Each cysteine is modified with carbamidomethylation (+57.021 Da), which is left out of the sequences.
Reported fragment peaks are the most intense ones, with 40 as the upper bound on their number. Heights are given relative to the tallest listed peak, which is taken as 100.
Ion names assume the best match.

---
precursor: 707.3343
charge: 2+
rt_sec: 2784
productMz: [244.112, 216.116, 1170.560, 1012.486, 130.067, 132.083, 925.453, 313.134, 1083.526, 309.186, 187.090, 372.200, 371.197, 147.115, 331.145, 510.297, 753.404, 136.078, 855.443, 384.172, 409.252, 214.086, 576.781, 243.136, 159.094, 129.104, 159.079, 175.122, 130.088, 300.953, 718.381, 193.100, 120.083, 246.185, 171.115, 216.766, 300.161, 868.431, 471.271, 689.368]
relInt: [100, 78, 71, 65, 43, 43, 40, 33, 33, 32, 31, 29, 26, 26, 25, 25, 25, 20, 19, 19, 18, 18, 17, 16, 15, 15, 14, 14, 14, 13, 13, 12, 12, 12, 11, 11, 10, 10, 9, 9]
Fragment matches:
| m/z | ion |
|---|---|
| 147.115 | y1 +K |
| 246.185 | y2 +V |
| 409.252 | y3 +Y |
| 510.297 | y4 +T |
| 753.404 | y6 +GW |
| 868.431 | y7 +D |
| 925.453 | y8 +G |
| 1012.486 | y9 +S |
| 1083.526 | y10 +A |
| 1170.560 | y11 +S |
| 244.112 | b2 +GW |
| 331.145 | b3 +S |
| 129.104 | y1-H2O |
| 130.088 | y1-NH3 |
| 576.781 | y11-H2O++ |
| 313.134 | b3-H2O |
| 384.172 | b4-H2O |
| 216.116 | a2 |
| 159.079 | internal SA |
| 136.078 | imm(Y) |
| 159.094 | imm(W) |
Interpretation: GWSASGDGWTYVK [99%]
Modified residues: none
Elemental formula: C65H88N16O20
Theoretical neutral mass: 1412.6361 Da
Matched intensity: 65%
Bonds covered: 10 of 12

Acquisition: Experimental condition: material: bacterial cells; medium: meat simulation medium; time: exponential growth phase. The proteins had been digested by trypsin. Spectra were recorded on Q Exactive HF-X using HCD fragmentation.